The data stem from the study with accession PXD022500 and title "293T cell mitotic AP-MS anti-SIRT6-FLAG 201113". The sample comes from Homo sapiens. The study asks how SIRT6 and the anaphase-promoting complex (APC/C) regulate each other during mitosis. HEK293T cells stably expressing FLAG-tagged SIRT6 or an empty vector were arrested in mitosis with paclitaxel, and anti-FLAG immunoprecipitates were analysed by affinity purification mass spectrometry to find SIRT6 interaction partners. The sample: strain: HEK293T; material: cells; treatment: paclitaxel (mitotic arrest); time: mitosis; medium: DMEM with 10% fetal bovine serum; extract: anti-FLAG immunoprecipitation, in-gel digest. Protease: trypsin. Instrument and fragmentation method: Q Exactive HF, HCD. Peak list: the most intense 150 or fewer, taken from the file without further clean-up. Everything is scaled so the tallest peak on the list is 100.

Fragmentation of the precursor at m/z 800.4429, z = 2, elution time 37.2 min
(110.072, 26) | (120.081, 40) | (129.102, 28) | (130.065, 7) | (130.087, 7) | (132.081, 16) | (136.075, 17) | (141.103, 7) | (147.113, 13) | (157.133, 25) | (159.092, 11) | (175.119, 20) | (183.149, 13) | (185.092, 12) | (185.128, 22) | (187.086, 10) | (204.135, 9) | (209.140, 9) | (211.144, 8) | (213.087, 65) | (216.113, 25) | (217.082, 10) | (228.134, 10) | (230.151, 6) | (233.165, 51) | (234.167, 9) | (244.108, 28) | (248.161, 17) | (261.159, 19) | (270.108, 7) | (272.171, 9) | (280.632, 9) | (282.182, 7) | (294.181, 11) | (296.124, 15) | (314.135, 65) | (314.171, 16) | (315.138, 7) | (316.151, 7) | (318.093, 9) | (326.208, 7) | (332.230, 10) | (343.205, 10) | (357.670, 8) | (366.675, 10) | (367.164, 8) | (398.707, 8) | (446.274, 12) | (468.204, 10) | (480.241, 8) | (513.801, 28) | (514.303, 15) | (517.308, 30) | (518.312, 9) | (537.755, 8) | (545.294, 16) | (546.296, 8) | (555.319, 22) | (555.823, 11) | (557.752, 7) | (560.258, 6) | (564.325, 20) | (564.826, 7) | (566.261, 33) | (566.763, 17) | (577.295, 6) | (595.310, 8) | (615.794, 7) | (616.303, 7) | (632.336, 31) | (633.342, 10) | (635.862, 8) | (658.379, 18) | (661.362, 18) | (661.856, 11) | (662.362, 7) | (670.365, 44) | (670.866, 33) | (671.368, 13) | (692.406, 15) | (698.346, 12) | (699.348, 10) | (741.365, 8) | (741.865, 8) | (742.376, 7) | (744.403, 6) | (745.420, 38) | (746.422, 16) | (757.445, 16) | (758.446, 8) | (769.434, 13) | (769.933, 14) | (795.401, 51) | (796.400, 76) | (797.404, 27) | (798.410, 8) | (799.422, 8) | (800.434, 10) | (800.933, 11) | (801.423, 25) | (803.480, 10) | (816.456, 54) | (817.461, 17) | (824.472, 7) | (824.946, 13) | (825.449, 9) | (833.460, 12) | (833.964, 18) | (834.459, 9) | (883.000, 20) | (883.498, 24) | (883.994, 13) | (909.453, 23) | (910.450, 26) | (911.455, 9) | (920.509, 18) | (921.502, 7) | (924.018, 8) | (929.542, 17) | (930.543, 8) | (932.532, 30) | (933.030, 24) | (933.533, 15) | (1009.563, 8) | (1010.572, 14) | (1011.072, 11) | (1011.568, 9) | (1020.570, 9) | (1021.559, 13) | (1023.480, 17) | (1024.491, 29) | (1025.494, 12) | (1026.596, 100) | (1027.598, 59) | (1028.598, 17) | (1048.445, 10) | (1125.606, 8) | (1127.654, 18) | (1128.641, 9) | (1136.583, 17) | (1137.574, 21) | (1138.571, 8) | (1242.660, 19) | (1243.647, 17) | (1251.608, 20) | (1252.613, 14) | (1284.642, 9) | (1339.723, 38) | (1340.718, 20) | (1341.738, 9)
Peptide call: LFPDTPLALDANK[+57.0215]K
Confidence: 75%
Alternative assignments: none of these (confidence 25%)
Peaks accounted for:
120.081 → F immonium
129.102 → y1-H2O
130.087 → y1-NH3
147.113 → y1
233.165 → a2
234.167 → a2 M+1
261.159 → b2
282.182 → internal-PLA
296.124 → internal-PDT-H2O
314.135 → internal-PDT
315.138 → internal-PDT M+1
332.230 → y2
446.274 → y3
513.801 → y9 2+
514.303 → y9 2+ M+1
517.308 → y4
518.312 → y4 M+1
555.319 → y10-H2O 2+
555.823 → y10-H2O 2+ M+1
564.325 → y10 2+
564.826 → y10 2+ M+1
595.310 → internal-PDTPLA
632.336 → y5
633.342 → y5 M+1
661.362 → y12-H2O 2+
670.365 → y12 2+
670.866 → y12 2+ M+1
671.368 → y12 2+ M+2
745.420 → y6
746.422 → y6 M+1
816.456 → y7
817.461 → y7 M+1
929.542 → y8
930.543 → y8 M+1
1009.563 → y9-NH3
1026.596 → y9
1027.598 → y9 M+1
1028.598 → y9 M+2
1242.660 → y11
1339.723 → y12
1340.718 → y12 M+1